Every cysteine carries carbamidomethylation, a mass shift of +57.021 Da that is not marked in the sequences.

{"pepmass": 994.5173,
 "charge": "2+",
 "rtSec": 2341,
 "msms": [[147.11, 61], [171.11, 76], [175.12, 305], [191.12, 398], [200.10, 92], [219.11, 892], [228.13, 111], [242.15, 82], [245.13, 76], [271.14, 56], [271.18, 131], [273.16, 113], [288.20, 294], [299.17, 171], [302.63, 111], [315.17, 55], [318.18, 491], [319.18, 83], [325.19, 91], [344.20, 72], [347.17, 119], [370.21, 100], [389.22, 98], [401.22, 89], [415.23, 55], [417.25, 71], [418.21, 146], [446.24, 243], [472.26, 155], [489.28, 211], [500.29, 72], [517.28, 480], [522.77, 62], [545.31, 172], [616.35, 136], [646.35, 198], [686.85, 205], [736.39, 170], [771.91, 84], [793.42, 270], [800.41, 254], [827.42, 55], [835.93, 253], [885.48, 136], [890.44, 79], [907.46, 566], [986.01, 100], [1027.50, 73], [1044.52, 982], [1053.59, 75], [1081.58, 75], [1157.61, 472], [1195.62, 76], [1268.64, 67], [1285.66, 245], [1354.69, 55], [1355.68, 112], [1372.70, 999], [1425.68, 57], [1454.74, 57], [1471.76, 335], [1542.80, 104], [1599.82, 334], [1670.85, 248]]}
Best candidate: AFVAGAVSQLHNFTQELR (99%)
Chemical formula: C89H138N26O26; Calculated monoisotopic mass: 1987.0276 Da; Precursor mass error: -3.8 ppm; Intensity explained: 87%; Source protein: Sj ts4 protein (EmuJ_000393000, A0A068XWY5); Residues: 219-236; Observed mass: 1987.020 Da; Order not fixed by the main ion series: A1-F2
Annotation: {"1372.70": "y11", "1044.52": "y8", "219.11": "b2", "907.46": "y7", "318.18": "b3", "517.28": "b6", "1157.61": "y9", "191.12": "a2", "1471.76": "y12", "1599.82": "y14", "175.12": "y1", "288.20": "y2", "793.42": "y6", "800.41": "y14 2+", "835.93": "y15 2+", "1670.85": "y15", "1285.66": "y10", "446.24": "b5", "489.28": "a6", "686.85": "y11 2+", "646.35": "y5", "545.31": "y4", "299.17": "int(VAGA)", "736.39": "y12 2+", "616.35": "b7", "885.48": "y16 2+", "271.18": "y2-NH3", "1355.68": "y11-NH3", "228.13": "int(VAG)", "1542.80": "y13", "986.01": "precursor-NH3 2+", "389.22": "b4", "200.10": "int(AGA)", "771.91": "y13 2+", "242.15": "int(QL)", "890.44": "y7-NH3", "1195.62": "b12", "171.11": "int(VA)", "1081.58": "b11", "1027.50": "y8-NH3", "417.25": "y3", "1268.64": "y10-NH3", "1454.74": "y12-NH3", "315.17": "int(VSQ)", "827.42": "y15-NH3 2+", "1354.69": "y11-H2O"}

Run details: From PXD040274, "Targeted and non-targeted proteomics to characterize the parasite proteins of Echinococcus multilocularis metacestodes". Sample source (organism): Echinococcus multilocularis. Recorded for this sample: material: metacestode vesicle tissue; method: nanoLC C18, Q Exactive, data-dependent label-free. Digestion: trypsin. Ions fragmented via HCD.